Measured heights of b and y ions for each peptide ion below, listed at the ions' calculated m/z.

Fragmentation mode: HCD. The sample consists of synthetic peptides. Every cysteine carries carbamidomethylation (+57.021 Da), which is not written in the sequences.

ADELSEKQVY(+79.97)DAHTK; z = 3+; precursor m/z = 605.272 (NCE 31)
(147.113,6) [y1]
(187.071,88) [b2]
(248.160,23) [y2]
(316.114,59) [b3]
(385.219,12) [y3]
(407.660,4) [y6++]
(429.198,5) [b4]
(456.257,26) [y4]
(457.194,6) [y7++]
(516.230,2) [b5]
(521.224,1) [y8++]
(571.283,17) [y5]
(585.271,32) [y9++]
(645.273,1) [b6]
(649.792,10) [y10++]
(693.308,100) [y11++]
(749.851,52) [y12++]
(773.368,2) [b7]
(814.313,55) [y6]
(871.885,28) [y14++]
(901.426,11) [b8]
(913.382,32) [y7]
(1000.495,2) [b9]
(1041.440,9) [y8]
(1169.535,4) [y9]

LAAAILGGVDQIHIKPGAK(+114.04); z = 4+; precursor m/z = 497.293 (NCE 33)
(185.128,41) [b2]
(256.166,52) [b3]
(261.156,16) [y1]
(327.203,50) [b4]
(332.193,4) [y2]
(364.227,1) [y6++]
(389.214,3) [y3]
(432.756,6) [y7++]
(440.287,19) [b5]
(440.586,4) [y11+++]
(459.593,2) [y12+++]
(486.267,49) [y4]
(489.298,3) [y8++]
(516.295,3) [y14+++]
(553.327,3) [y9++]
(610.841,24) [y10++]
(614.362,24) [y5]
(660.375,23) [y11++]
(688.886,42) [y12++]
(717.397,100) [y13++]
(727.446,13) [y6]
(773.939,31) [y14++]
(830.481,3) [y15++]
(864.505,27) [y7]
(977.589,6) [y8]
(1105.648,1) [y9]
(1220.675,3) [y10]

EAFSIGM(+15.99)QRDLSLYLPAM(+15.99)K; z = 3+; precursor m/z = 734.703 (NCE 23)
(147.113,4) [y1]
(201.087,14) [b2]
(348.155,7) [b3]
(369.696,3) [y6++]
(426.238,4) [y7++]
(435.187,5) [b4]
(462.238,36) [y4]
(548.271,2) [b5]
(575.322,19) [y5]
(576.261,5) [b10++]
(632.803,6) [b11++]
(661.860,4) [y11++]
(676.319,6) [b12++]
(725.890,20) [y12++]
(732.861,5) [b13++]
(738.385,28) [y6]
(799.407,8) [y13++]
(814.393,3) [b14++]
(827.918,100) [y14++]
(851.470,31) [y7]
(884.460,26) [y15++]
(919.461,3) [b16++]
(927.976,38) [y16++]
(938.502,17) [y8]
(1001.510,22) [y17++]

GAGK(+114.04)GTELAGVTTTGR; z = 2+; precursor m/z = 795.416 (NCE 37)
(129.066,5) [b2]
(175.119,9) [y1]
(232.140,8) [y2]
(333.188,7) [y3]
(428.225,11) [b4]
(434.236,8) [y4]
(535.283,23) [y5]
(629.325,3) [b13++]
(634.352,6) [y6]
(691.373,48) [y7]
(762.410,59) [y8]
(875.495,44) [y9]
(1004.537,31) [y10]
(1105.585,26) [y11]
(1156.596,4) [b12]
(1162.606,100) [y12]

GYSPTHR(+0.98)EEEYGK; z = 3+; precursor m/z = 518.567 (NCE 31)
(147.113,24) [y1]
(204.134,33) [y2]
(221.092,70) [b2]
(308.124,18) [b3]
(367.198,36) [y3]
(496.240,14) [y4]
(524.738,25) [y8++]
(575.262,20) [y9++]
(623.789,50) [y10++]
(625.283,20) [y5]
(667.305,100) [y11++]
(754.325,37) [y6]
(911.411,9) [y7]
(1048.469,6) [y8]
(1149.517,3) [y9]

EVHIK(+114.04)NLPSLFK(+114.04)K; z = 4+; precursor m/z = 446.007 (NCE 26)
(147.113,7) [y1]
(229.118,4) [b2]
(268.663,10) [y3++]
(278.501,2) [y6+++]
(325.205,4) [y4++]
(361.203,3) [b5++]
(366.177,9) [b3]
(389.251,43) [y2]
(417.248,85) [y6++]
(473.790,5) [y7++]
(474.767,17) [b7++]
(518.303,3) [y11+++]
(523.293,5) [b8++]
(536.319,100) [y3]
(551.326,3) [y12+++]
(566.809,21) [b9++]
(623.351,5) [b10++]
(649.403,28) [y4]
(736.435,30) [y5]
(833.488,19) [y6]
(948.526,8) [b7]

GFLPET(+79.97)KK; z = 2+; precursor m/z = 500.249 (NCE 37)
(147.113,14) [y1]
(205.097,100) [b2]
(275.208,20) [y2]
(318.181,8) [b3]
(341.662,19) [y5++]
(398.204,3) [y6++]
(682.317,61) [y5]
(795.401,7) [y6]

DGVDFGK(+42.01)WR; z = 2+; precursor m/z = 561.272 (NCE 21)
(173.056,5) [b2]
(175.119,6) [y1]
(272.124,37) [b3]
(361.198,16) [y2]
(368.200,3) [y5++]
(387.151,25) [b4]
(425.714,8) [y6++]
(475.248,14) [y7++]
(503.759,3) [y8++]
(531.304,7) [y3]
(534.219,16) [b5]
(588.325,62) [y4]
(591.241,2) [b6]
(735.394,39) [y5]
(761.346,6) [b7]
(850.421,100) [y6]
(947.426,3) [b8]